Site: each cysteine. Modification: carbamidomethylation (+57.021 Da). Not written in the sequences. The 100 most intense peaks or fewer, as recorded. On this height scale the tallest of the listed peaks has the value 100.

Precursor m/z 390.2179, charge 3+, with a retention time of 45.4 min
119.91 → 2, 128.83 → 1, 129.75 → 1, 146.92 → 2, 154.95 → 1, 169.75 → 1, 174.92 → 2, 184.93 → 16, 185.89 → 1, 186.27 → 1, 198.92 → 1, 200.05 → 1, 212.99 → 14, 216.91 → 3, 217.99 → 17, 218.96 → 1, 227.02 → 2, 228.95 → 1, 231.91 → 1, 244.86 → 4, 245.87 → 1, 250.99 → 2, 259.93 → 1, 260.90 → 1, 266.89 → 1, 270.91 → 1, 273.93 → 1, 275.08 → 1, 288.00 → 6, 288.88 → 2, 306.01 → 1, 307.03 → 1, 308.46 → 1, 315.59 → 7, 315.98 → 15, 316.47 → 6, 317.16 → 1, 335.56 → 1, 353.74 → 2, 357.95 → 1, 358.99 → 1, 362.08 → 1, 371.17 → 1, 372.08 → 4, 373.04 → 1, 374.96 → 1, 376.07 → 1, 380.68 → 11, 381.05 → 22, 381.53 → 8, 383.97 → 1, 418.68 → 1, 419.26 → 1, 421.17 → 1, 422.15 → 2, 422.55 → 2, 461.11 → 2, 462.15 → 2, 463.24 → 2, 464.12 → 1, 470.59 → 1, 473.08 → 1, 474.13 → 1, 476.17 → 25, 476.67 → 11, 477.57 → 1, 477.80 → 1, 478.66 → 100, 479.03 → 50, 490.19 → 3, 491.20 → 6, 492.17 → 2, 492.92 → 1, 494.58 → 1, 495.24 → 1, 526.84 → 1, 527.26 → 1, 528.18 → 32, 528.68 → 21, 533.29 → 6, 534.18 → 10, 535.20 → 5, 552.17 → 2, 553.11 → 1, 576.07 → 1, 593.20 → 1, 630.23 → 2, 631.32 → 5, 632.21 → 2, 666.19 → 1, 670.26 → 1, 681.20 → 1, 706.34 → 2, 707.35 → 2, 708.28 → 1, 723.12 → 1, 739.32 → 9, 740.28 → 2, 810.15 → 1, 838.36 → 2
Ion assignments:
m/z 146.92: y1
m/z 212.99: b2
m/z 217.99: y2
m/z 353.74: y6 2+
m/z 422.15: y7 2+
m/z 462.15: y4
m/z 476.17: b8 2+
m/z 478.66: y8 2+
m/z 528.18: y9 2+
m/z 706.34: y6
m/z 707.35: b6
m/z 708.28: b6 isotope
Possible identities: {"IVLHLMEDAK": 0.99}
Modified residues: none; Calculated mass: 1167.6322 Da; Precursor mass error: -0.3 ppm; Matched intensity: 40%; Bonds covered: 7 of 9; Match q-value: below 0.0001; Order not shown by the fragments: L5-M6, E7-D8

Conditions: The sample was obtained from Rhizobium cf. leguminosarum. Sample details: material: whole cell lysate; treatment: sulfoquinovose. The proteins had been digested by trypsin. Instrument used: LTQ Orbitrap Elite. Fragmentation used: CID. Fragment tolerance: 0.5 m/z.